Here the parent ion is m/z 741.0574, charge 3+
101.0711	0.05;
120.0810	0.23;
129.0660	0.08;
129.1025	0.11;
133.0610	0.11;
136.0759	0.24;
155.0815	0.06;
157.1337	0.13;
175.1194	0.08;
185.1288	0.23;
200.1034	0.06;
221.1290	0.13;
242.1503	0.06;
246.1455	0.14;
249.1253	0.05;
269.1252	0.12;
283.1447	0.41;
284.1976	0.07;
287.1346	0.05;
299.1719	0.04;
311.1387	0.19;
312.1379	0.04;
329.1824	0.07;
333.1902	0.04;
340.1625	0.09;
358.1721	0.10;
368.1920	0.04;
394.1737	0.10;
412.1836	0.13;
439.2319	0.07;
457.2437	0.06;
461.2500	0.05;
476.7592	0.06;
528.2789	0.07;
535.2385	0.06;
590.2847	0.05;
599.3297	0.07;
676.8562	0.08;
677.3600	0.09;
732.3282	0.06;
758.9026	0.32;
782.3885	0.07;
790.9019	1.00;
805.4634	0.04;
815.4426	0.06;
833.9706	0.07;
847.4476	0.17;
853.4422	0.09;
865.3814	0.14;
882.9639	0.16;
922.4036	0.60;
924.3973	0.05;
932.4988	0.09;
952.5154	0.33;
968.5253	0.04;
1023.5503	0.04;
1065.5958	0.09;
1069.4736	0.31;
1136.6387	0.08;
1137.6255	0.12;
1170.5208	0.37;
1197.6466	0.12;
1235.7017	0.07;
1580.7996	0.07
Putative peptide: GAASAVAIPMSQGQFKIEM[Oxidation]IR
Chance of being right: 99%
Lower-ranked matches: -
PTMs: oxidation on M19
Elemental formula: C96H161N27O29S2
Calculated monoisotopic mass: 2220.1395 Da
Mass error: +4.9 ppm
Matched intensity: 42%
Bonds covered: 12 of 20
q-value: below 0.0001
Taxon: Methanococcus maripaludis
Peak assignments: a2 101.0711 | imm(F) 120.0810 | b2 129.0660 | y1 175.1194 | b3 200.1034 | internal AVA 242.1503 | b4-H2O 269.1252 | internal VAI 284.1976 | b4 287.1346 | internal ASAV 329.1824 | b5-H2O 340.1625 | b5 358.1721 | b6-H2O 439.2319 | b6 457.2437 | internal GQFK 461.2500 | b7 528.2789 | y11²⁺ 676.8562 | y5 677.3600 | y13-CH4SO²⁺ 758.9026 | y13-NH3²⁺ 782.3885 | y13²⁺ 790.9019 | y6 805.4634 | y14-CH4SO²⁺ 815.4426 | y14²⁺ 847.4476 | y15²⁺ 882.9639 | y16²⁺ 932.4988 | y9 1137.6255 | y13 1580.7996

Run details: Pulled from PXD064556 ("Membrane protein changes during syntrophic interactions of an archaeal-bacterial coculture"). The study's record names Nitratidesulfovibrio vulgaris str. Hildenborough and Methanococcus maripaludis S2. Experimental condition: treatment: monoculture; material: whole cells; medium: CCMA medium, anaerobic, 37 °C; time: stationary phase. The proteins were cleaved with trypsin. The spectra come from Orbitrap Exploris 480, and fragmentation was by HCD.